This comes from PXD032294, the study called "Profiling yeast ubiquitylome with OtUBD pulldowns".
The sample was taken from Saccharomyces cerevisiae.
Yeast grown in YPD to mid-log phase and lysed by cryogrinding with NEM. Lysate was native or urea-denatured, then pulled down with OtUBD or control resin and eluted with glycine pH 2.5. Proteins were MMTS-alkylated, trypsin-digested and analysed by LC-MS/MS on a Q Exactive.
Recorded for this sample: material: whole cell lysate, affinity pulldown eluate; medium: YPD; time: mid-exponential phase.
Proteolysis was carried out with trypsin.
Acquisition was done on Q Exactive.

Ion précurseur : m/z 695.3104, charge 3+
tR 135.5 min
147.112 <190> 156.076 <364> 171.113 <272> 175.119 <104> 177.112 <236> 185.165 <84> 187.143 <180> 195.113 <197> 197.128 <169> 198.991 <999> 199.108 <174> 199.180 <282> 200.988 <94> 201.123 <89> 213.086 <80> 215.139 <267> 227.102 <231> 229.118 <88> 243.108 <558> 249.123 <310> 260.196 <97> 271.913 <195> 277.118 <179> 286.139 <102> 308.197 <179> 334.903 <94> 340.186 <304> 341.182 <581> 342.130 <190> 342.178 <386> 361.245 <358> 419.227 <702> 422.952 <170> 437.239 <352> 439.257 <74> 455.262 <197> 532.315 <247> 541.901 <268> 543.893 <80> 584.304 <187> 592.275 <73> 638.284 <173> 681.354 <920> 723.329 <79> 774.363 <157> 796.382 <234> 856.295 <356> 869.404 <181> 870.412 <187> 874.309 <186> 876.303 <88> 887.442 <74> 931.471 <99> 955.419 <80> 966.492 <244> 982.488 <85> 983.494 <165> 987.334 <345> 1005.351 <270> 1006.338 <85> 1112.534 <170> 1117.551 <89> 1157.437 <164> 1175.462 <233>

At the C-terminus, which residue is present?
Residue: histidine (H).

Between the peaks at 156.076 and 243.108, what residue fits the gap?
Taking the difference yields 87.032, in agreement with serine (S), residue mass 87.032.

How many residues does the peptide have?
Length: 18 residues.

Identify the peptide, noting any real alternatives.
EIEEHC(+45.99)SMLGLDPEIVSH
How sure: firm, 99%
Also possible: n/a

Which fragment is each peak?
y1 at 156.076; a2 at 215.139; y2 at 243.108; internal GLD at 286.139; internal PEI at 340.186; y6^2 at 341.182; internal DPE at 342.130; y3 at 342.178; internal PEIV at 439.257; y4 at 455.262; y5 at 584.304; b5 at 638.284; y6 at 681.354; y7 at 796.382; b7-H2O at 856.295; b7 at 874.309; y9 at 966.492; b8-H2O at 987.334; b8 at 1005.351; b10-H2O at 1157.437; b10 at 1175.462